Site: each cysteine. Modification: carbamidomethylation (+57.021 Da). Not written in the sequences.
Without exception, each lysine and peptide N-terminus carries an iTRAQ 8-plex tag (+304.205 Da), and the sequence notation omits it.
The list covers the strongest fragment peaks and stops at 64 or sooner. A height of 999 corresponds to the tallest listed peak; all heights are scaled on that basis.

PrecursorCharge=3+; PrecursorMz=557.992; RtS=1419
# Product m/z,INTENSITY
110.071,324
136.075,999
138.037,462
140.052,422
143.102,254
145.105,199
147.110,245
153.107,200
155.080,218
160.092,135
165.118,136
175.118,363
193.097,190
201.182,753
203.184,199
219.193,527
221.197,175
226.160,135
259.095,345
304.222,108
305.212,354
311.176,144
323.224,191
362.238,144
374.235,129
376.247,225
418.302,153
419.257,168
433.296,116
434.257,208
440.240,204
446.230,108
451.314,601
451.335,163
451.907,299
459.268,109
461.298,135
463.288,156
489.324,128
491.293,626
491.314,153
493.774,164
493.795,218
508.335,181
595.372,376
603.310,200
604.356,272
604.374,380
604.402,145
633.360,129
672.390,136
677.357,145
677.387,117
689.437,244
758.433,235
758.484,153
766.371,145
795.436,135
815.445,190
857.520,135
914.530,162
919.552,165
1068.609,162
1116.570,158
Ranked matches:
1) WIPGVGYSGK 99%
Molecular formula: C65[13C]14H122N18[15N]2O19 | Theoretical neutral mass: 1670.9606 Da | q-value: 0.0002 | Observed mass: 1670.954 Da | Residues the ladder does not order: P3-V5
Fragment assignments: immonium Y (136.075), y1++ (226.160), intact tag (305.212), y1 (451.314), b1 (491.293), y2-NH3 (491.314), y2 (508.335), y3 (595.372), b2 (604.374), y4 (758.433), y5 (815.445), b5 (857.520), b6 (914.530), y8 (1068.609)

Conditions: Sample source (organism): Arachis hypogaea. Experimental condition: run type: fraction series; material: shell; extract: high-pH reversed-phase peptide fraction; itraq channels: mixed treatment conditions. The peptides result from digestion with trypsin. Instrument: TripleTOF 5600.